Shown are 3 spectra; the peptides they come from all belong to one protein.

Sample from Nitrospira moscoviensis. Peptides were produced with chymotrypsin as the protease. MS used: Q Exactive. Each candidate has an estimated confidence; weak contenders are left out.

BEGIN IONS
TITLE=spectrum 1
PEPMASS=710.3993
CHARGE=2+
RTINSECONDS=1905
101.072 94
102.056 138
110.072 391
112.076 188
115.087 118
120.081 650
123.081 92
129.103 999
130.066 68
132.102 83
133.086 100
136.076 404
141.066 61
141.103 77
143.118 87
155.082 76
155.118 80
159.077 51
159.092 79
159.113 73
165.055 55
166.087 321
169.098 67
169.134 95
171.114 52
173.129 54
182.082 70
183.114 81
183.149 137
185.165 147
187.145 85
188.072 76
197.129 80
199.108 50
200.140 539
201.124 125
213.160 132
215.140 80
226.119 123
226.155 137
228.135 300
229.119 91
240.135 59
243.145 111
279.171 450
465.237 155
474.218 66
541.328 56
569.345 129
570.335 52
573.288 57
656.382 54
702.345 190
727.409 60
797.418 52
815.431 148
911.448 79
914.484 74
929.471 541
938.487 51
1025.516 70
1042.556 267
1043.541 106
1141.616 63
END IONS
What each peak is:
| m/z | ion |
|---|---|
| 166.087 | y1 +F |
| 279.171 | y2 +L |
| 228.135 | b2 +NI |
| 569.345 | b5 +NKV |
| 656.382 | b6 +S |
| 727.409 | b7 +A |
| 929.471 | b9 +SD |
| 465.237 | b9(2+) |
| 1042.556 | b10 +L |
| 1141.616 | b11 +V |
| 797.418 | b8-NH3 |
| 911.448 | b9-H2O |
| 1025.516 | b10-NH3 |
| 200.140 | a2 |
| 120.081 | F immonium |
Rank 1: NINKVSASDLVLF
Chance of being right: 99%
Could also be: none found

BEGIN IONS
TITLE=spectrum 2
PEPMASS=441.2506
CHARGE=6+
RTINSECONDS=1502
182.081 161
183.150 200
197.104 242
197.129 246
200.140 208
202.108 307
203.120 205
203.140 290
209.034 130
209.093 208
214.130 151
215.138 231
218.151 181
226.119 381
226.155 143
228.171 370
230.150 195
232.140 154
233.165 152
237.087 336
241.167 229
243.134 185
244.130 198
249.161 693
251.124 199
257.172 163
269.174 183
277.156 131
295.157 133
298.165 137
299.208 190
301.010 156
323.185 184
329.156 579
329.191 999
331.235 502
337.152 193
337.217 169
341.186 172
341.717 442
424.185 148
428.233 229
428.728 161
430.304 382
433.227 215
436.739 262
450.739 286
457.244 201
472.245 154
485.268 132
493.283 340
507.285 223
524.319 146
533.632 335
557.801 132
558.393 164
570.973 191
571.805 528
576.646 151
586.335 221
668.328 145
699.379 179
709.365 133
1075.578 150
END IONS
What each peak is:
| m/z | ion |
|---|---|
| 203.140 | y2 +AL |
| 331.235 | y3 +K |
| 430.304 | y4 +V |
| 558.393 | y5 +K |
| 337.217 | y6(2+) +D |
| 214.130 | b2 +GR |
| 329.156 | b3 +D |
| 450.739 | b8(2+) |
| 507.285 | b9(2+) +I |
| 571.805 | b10(2+) +E |
| 533.632 | b14(3+) |
| 576.646 | b15(3+) +E |
| 197.104 | b2-NH3 |
| 299.208 | internal VKA |
| 472.245 | internal EDKV |
Rank 1: GRDKERGTIEARTKELEDKVKAL
Chance of being right: 99%
Could also be: none found

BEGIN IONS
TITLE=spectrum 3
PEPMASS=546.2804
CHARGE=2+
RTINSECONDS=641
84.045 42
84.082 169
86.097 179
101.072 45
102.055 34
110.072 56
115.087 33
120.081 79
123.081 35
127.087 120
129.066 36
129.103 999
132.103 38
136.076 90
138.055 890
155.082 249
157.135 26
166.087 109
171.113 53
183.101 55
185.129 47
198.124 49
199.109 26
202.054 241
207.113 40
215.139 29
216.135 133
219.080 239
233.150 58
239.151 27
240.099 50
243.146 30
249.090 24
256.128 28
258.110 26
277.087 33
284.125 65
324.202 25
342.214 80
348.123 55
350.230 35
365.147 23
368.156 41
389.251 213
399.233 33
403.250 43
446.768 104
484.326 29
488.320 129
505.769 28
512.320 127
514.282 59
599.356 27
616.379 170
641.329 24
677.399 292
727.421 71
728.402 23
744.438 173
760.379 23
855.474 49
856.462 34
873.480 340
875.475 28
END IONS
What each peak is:
| m/z | ion |
|---|---|
| 132.103 | y1 +L |
| 233.150 | y2 +T |
| 389.251 | y3 +R |
| 488.320 | y4 +V |
| 616.379 | y5 +Q |
| 744.438 | y6 +Q |
| 873.480 | y7 +E |
| 219.080 | b2 +AM[Oxidation] |
| 348.123 | b3 +E |
| 215.139 | y2-H2O |
| 599.356 | y5-NH3 |
| 855.474 | y7-H2O |
| 856.462 | y7-NH3 |
| 155.082 | b2-CH4SO |
| 284.125 | b3-CH4SO |
| 514.282 | precursor-CH4SO(2+) |
| 84.045 | E-H2O immonium |
| 86.097 | L/I immonium |
| 101.072 | Q immonium |
| 102.055 | E immonium |
Rank 1: AM[Oxidation]EQQVRTL
Chance of being right: 99%
Could also be: none found

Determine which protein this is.
Uncharacterized protein (NITMOv2_0954, A0A0K2G8V4).

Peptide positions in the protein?
AMEQQVRTL (48-56), GRDKERGTIEARTKELEDKVKAL (80-102), NINKVSASDLVLF (172-184).

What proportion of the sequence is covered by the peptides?
That is 45 of 229 residues, so 20%.